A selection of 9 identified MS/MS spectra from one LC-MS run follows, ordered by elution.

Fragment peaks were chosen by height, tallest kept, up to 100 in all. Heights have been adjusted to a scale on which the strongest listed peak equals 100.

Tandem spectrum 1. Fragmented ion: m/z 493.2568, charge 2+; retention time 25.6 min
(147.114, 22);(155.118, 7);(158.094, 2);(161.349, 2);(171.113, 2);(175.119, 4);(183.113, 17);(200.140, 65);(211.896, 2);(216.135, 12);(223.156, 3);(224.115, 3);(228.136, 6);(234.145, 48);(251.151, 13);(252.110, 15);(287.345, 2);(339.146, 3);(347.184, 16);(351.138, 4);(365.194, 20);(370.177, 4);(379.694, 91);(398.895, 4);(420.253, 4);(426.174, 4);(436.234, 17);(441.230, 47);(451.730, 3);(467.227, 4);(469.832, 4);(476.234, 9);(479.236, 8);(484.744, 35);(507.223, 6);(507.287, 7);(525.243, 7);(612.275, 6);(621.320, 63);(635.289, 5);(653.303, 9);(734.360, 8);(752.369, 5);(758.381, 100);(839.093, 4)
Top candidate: NLHNSSVSK, 0.99
Modifications: none
Theoretical neutral mass: 984.4989 Da
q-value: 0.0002
Identified fragments: 147.114 (y1), 234.145 (y2), 420.253 (y4), 507.287 (y5), 621.320 (y6), 758.381 (y7), 379.694 (y7 2+), 436.234 (y8 2+), 228.136 (b2), 365.194 (b3), 479.236 (b4), 653.303 (b6), 752.369 (b7), 216.135 (y2-H2O), 347.184 (b3-H2O), 635.289 (b6-H2O), 734.360 (b7-H2O), 200.140 (a2), 484.744 (precursor-NH3 2+), 223.156 (int LH-CO), 224.115 (int HN-CO), 251.151 (int LH), 252.110 (int HN), 426.174 (int HNSS)

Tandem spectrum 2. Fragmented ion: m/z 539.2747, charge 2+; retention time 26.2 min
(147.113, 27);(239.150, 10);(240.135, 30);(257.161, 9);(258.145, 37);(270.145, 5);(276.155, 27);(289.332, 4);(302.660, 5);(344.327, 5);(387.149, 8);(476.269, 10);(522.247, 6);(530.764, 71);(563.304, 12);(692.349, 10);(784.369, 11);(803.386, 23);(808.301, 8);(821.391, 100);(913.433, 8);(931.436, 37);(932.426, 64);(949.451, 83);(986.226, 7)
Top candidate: KQEESSLEK, 0.99
Modifications: none
Theoretical neutral mass: 1076.5350 Da
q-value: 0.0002
Identified fragments: 147.113 (y1), 276.155 (y2), 476.269 (y4), 563.304 (y5), 692.349 (y6), 821.391 (y7), 949.451 (y8), 257.161 (b2), 931.436 (b8), 258.145 (y2-H2O), 803.386 (y7-H2O), 932.426 (y8-NH3), 239.150 (b2-H2O), 240.135 (b2-NH3), 913.433 (b8-H2O), 530.764 (precursor-NH3 2+), 387.149 (int QEE)

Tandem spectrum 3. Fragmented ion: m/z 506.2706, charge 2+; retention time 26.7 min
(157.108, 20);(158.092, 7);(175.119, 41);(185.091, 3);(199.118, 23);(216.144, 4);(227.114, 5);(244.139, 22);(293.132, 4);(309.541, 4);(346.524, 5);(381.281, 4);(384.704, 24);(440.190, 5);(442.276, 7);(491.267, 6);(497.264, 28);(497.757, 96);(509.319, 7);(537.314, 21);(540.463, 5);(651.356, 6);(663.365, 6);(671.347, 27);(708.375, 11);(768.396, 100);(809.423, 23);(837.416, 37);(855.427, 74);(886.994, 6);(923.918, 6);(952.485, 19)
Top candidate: RSPPVGGGER, 0.99
Modifications: none
Theoretical neutral mass: 1010.5257 Da
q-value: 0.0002
Identified fragments: 175.119 (y1), 671.347 (y7), 768.396 (y8), 384.704 (y8 2+), 855.427 (y9), 244.139 (b2), 537.314 (b5), 651.356 (b7), 708.375 (b8), 837.416 (b9), 157.108 (y1-H2O), 158.092 (y1-NH3), 227.114 (b2-NH3), 216.144 (a2), 509.319 (a5), 809.423 (a9), 497.264 (precursor-H2O 2+), 497.757 (precursor-NH3 2+), 185.091 (int SP)

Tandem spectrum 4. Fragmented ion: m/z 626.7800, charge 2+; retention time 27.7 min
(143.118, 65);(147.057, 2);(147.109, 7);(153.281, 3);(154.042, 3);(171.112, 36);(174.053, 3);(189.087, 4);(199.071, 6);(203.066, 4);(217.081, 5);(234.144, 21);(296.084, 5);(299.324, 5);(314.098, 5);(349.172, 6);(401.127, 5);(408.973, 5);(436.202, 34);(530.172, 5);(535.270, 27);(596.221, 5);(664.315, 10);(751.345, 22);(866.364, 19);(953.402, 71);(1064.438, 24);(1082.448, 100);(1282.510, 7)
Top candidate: AVESDSEVSDSK, 0.99
Modifications: none
Theoretical neutral mass: 1251.5467 Da
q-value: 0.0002
Identified fragments: 234.144 (y2), 349.172 (y3), 436.202 (y4), 535.270 (y5), 664.315 (y6), 751.345 (y7), 866.364 (y8), 953.402 (y9), 1082.448 (y10), 171.112 (b2), 1064.438 (y10-H2O), 143.118 (a2), 189.087 (int ES-CO), 199.071 (int ES-H2O), 203.066 (int SD), 217.081 (int ES)

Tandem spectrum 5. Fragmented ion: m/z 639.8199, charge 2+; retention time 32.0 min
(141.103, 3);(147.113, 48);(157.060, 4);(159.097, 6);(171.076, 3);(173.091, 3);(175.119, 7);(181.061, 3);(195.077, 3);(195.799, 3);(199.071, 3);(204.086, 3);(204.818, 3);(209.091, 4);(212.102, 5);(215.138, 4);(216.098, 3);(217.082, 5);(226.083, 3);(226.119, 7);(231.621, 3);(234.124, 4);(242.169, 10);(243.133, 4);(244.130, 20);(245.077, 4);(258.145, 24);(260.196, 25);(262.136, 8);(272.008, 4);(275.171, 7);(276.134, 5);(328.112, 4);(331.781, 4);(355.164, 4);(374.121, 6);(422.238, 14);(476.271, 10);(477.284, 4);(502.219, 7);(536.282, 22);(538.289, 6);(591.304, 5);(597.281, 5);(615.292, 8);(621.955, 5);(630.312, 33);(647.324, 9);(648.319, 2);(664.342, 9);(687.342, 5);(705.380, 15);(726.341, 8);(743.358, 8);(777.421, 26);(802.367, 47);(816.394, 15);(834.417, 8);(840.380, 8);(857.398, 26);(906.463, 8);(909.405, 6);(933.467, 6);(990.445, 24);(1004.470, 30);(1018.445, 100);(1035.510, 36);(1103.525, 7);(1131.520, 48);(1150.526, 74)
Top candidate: KDEELQNFQK, 0.99
Modifications: none
Theoretical neutral mass: 1277.6252 Da
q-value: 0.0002
Identified fragments: 147.113 (y1), 275.171 (y2), 422.238 (y3), 536.282 (y4), 664.342 (y5), 777.421 (y6), 906.463 (y7), 1035.510 (y8), 1150.526 (y9), 244.130 (b2), 502.219 (b4), 615.292 (b5), 743.358 (b6), 857.398 (b7), 1004.470 (b8), 258.145 (y2-NH3), 647.324 (y5-NH3), 226.119 (b2-H2O), 355.164 (b3-H2O), 597.281 (b5-H2O), 726.341 (b6-NH3), 840.380 (b7-NH3), 215.138 (int EL-CO), 217.082 (int DE-CO), 243.133 (int EL), 245.077 (int DE), 276.134 (int FQ), 374.121 (int DEE)

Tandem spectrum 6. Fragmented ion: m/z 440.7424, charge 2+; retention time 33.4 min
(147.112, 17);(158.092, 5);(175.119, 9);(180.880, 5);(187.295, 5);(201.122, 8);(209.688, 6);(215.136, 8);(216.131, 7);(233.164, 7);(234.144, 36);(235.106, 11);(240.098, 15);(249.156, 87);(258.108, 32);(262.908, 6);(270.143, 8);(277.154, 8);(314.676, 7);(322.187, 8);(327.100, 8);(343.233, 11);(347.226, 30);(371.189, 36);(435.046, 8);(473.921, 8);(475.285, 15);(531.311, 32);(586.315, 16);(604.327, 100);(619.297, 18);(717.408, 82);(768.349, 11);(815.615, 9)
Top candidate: YLEQISK, 0.99
Modifications: none
Theoretical neutral mass: 879.4702 Da
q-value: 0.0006
Identified fragments: 147.112 (y1), 234.144 (y2), 347.226 (y3), 475.285 (y4), 604.327 (y5), 717.408 (y6), 277.154 (b2), 216.131 (y2-H2O), 586.315 (y5-H2O), 249.156 (a2), 201.122 (int IS), 240.098 (int EQ-H2O), 258.108 (int EQ), 371.189 (int LEQ)

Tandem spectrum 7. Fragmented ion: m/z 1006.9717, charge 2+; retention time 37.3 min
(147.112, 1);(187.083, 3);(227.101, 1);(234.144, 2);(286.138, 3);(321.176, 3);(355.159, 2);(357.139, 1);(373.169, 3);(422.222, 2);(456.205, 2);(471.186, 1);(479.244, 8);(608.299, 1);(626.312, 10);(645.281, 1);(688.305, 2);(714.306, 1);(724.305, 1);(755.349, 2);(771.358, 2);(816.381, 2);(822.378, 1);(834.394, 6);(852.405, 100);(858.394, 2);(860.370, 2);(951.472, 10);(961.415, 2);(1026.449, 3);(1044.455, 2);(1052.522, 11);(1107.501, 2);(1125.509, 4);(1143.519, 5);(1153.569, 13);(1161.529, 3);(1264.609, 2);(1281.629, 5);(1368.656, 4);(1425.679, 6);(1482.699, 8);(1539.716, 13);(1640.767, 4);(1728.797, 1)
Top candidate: ADVSTGGGSQTTVPEFGTSSK, 0.99
Modifications: none
Theoretical neutral mass: 2011.9334 Da
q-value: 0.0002
Identified fragments: 147.112 (y1), 234.144 (y2), 321.176 (y3), 422.222 (y4), 479.244 (y5), 626.312 (y6), 755.349 (y7), 852.405 (y8), 951.472 (y9), 1052.522 (y10), 1153.569 (y11), 1281.629 (y12), 1368.656 (y13), 1425.679 (y14), 1482.699 (y15), 1539.716 (y16), 1640.767 (y17), 286.138 (b3), 373.169 (b4), 645.281 (b8), 860.370 (b10), 961.415 (b11), 1161.529 (b13), 608.299 (y6-H2O), 834.394 (y8-H2O), 1264.609 (y12-NH3), 355.159 (b4-H2O), 456.205 (b5-H2O), 714.306 (b9-H2O), 1044.455 (b12-H2O), 1143.519 (b13-H2O), 227.101 (int PE)

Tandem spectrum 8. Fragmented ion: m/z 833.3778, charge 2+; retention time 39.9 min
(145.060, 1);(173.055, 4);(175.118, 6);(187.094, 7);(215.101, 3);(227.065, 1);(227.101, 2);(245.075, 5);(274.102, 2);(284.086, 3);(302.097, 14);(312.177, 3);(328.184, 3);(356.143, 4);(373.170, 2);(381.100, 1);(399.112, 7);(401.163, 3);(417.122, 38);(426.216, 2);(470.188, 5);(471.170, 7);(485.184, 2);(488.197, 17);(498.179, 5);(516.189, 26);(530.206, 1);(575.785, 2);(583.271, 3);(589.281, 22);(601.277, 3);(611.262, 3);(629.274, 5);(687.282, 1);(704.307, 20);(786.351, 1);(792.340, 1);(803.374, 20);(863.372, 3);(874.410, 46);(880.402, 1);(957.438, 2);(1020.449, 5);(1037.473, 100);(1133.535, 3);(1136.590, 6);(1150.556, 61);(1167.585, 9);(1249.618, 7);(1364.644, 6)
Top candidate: DGEDVIYAVDYNHR, 0.99
Modifications: none
Theoretical neutral mass: 1664.7431 Da
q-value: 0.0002
Identified fragments: 175.118 (y1), 312.177 (y2), 426.216 (y3), 589.281 (y4), 704.307 (y5), 803.374 (y6), 874.410 (y7), 1037.473 (y8), 1150.556 (y9), 575.785 (y9 2+), 1249.618 (y10), 1364.644 (y11), 173.055 (b2), 302.097 (b3), 417.122 (b4), 516.189 (b5), 629.274 (b6), 792.340 (b7), 863.372 (b8), 687.282 (y5-NH3), 786.351 (y6-NH3), 1020.449 (y8-NH3), 1133.535 (y9-NH3), 284.086 (b3-H2O), 399.112 (b4-H2O), 498.179 (b5-H2O), 611.262 (b6-H2O), 145.060 (a2), 274.102 (a3), 488.197 (a5), 601.277 (a6), 215.101 (int DV), 227.065 (int ED-H2O), 245.075 (int ED), 328.184 (int DVI), 401.163 (int GEDV)

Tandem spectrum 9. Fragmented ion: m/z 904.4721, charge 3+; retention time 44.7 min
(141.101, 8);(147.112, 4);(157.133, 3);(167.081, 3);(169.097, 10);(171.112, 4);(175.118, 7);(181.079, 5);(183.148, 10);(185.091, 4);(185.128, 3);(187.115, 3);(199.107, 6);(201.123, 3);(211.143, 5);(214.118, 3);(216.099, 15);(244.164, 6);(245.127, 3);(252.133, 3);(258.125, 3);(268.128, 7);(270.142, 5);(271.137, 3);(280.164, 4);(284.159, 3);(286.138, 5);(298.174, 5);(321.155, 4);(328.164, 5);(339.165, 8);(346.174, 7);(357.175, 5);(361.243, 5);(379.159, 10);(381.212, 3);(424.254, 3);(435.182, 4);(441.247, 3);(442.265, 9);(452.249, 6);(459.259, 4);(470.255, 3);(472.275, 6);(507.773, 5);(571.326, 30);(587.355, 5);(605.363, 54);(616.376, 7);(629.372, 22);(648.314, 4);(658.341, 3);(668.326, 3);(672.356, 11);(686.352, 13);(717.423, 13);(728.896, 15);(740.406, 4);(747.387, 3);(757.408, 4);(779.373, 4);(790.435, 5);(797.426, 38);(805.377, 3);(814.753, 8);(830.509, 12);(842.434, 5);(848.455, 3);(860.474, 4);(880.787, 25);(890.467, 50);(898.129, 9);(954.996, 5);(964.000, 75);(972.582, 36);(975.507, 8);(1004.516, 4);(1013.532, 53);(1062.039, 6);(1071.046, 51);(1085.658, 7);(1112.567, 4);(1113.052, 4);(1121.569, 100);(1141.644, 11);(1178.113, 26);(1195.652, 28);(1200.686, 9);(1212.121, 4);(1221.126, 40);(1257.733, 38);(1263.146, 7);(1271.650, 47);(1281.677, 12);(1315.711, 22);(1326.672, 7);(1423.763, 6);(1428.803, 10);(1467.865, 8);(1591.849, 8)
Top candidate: APTSLTDVFWHISDLSVRPVMPSR, 0.99
Modifications: none
Theoretical neutral mass: 2710.3901 Da
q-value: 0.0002
Identified fragments: 175.118 (y1), 1141.644 (y10), 571.326 (y10 2+), 672.356 (y12 2+), 728.896 (y13 2+), 797.426 (y14 2+), 890.467 (y15 2+), 964.000 (y16 2+), 1071.046 (y18 2+), 1121.569 (y19 2+), 1178.113 (y20 2+), 814.753 (y21 3+), 880.787 (y23 3+), 169.097 (b2), 270.142 (b3), 357.175 (b4), 470.255 (b5), 1062.039 (b19 2+), 1326.672 (y12-NH3), 954.996 (y16-H2O 2+), 1112.567 (y19-H2O 2+), 1113.052 (y19-NH3 2+), 1263.146 (y22-H2O 2+), 252.133 (b3-H2O), 339.165 (b4-H2O), 452.249 (b5-H2O), 668.326 (b7-H2O), 1004.516 (b18-H2O 2+), 141.101 (a2), 442.265 (a5), 167.081 (int PS-H2O), 171.112 (int PT-CO), 185.091 (int PS), 199.107 (int PT), 201.123 (int SL), 268.128 (int PTS-H2O), 286.138 (int PTS)

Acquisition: Taxon: Arabidopsis thaliana. The proteins had been digested by trypsin.